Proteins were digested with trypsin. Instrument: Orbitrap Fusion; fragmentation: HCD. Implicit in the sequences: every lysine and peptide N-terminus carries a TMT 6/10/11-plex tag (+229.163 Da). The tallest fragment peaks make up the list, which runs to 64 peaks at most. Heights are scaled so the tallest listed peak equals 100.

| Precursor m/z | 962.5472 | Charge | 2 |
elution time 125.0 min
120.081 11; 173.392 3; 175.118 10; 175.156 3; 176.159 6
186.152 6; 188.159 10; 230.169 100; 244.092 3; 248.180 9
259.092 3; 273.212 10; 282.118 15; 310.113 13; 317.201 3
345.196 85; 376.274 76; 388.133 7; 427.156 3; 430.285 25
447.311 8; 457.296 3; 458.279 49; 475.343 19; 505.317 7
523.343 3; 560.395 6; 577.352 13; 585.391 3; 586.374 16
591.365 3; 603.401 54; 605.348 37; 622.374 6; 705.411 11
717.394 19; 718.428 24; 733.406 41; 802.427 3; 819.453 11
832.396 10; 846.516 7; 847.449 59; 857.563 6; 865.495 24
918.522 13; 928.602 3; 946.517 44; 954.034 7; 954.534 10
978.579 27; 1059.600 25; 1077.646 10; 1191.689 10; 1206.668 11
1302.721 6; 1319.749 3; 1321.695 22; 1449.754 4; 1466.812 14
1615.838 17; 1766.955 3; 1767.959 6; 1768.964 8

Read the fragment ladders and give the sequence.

The neutral mass of the precursor (m/z 962.5472, 2+) is 1923.080 Da.

Reading from the C-terminal end, the y series starts at water plus a proton (19.018):
y1 376.274: +357.256 = K(+229.16)
y2 475.343: +99.069 = V
y3 603.401: +128.058 = Q
y4 718.428: +115.027 = D
y5 865.495: +147.067 = F
y6 978.579: +113.084 = L/I
y7 1077.646: +99.067 = V
y8 1191.689: +114.043 = N
y9 1319.749: +128.060 = Q
y10 1466.812: +147.063 = F
Last y ion to MH+: 457.28 = a gap that could be D + L/I, or E + V, or M + P, after taking off the terminal +229.16

b-ion series, N-terminus onward, starting at 1.007 (a proton):
b1 345.196: +344.189 = D with the terminal +229.16
b2 458.279: +113.083 = L/I
b3 605.348: +147.069 = F
b4 733.406: +128.058 = Q
b5 847.449: +114.043 = N
b6 946.517: +99.068 = V
b7 1059.600: +113.083 = L/I
b8 1206.668: +147.068 = F
b9 1321.695: +115.027 = D
b10 1449.754: +128.059 = Q
MH+ - H2O - last b ion: 456.32 = a gap that could be K(+229.16) + V

The match is the peptide DIFQNVLFDQVK. Its calculated mass is 1923.087 Da. Telling L from I takes more than these masses.

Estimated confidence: 0.99
Peaks accounted for: 376.274 y1, 475.343 y2, 603.401 y3, 718.428 y4, 865.495 y5, 978.579 y6, 1077.646 y7, 1191.689 y8, 1319.749 y9, 1466.812 y10, 345.196 b1, 458.279 b2, 605.348 b3, 733.406 b4, 847.449 b5, 946.517 b6, 1059.600 b7, 1206.668 b8, 1321.695 b9, 1449.754 b10, 585.391 y3-H2O, 586.374 y3-NH3, 1302.721 y9-NH3, 317.201 a1, 430.285 a2, 577.352 a3, 705.411 a4, 819.453 a5, 918.522 a6, 954.034 precursor-NH3^2, 244.092 internal DQ, 120.081 immonium F, 230.169 intact tag, 954.534 precursor-NH3^2 iso1